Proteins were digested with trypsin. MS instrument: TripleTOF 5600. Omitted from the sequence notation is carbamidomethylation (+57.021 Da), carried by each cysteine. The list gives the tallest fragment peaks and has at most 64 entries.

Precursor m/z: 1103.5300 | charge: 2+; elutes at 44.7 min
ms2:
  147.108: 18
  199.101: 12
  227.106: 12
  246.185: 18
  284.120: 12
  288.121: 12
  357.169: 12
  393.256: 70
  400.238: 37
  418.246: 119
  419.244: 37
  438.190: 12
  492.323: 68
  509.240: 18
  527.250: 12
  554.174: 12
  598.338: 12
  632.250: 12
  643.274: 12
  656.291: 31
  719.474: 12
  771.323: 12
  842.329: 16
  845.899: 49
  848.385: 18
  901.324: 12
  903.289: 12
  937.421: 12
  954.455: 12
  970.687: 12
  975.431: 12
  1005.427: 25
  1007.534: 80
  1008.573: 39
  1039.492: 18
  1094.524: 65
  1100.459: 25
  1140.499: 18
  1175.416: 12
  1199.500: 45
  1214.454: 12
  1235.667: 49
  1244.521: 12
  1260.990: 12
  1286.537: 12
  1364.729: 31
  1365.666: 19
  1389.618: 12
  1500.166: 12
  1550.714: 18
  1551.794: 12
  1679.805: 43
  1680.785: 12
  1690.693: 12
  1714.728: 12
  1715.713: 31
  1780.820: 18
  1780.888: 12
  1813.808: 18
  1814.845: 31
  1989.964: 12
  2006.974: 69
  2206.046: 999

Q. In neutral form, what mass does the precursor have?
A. With 1.00728 as the proton mass, (m/z − 1.00728) × 2 = 2205.045 Da.

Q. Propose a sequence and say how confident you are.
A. GAAPETEGEEEVSSNNIVFVK
Reliability: confident
Lower-ranked matches: none in contention

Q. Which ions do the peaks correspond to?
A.
2206.05  parent
1007.53  y9
393.26  y3
2006.97  y18
492.32  y4
1094.52  parent-H2O++
1235.67  y11
1199.50  b12
1679.81  y15
656.29  b7
1364.73  y12
1100.46  b11
246.19  y2
509.24  b6-H2O
1039.49  y19++
1813.81  b18
1989.96  y18-NH3
288.12  internal-TEG
527.25  b6
1286.54  b13
1714.73  b17
1780.89  y16

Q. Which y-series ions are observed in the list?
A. y2, y3, y4, y9, y11, y12, y15, y16, y18 and y19.

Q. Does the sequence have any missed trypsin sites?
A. No, none.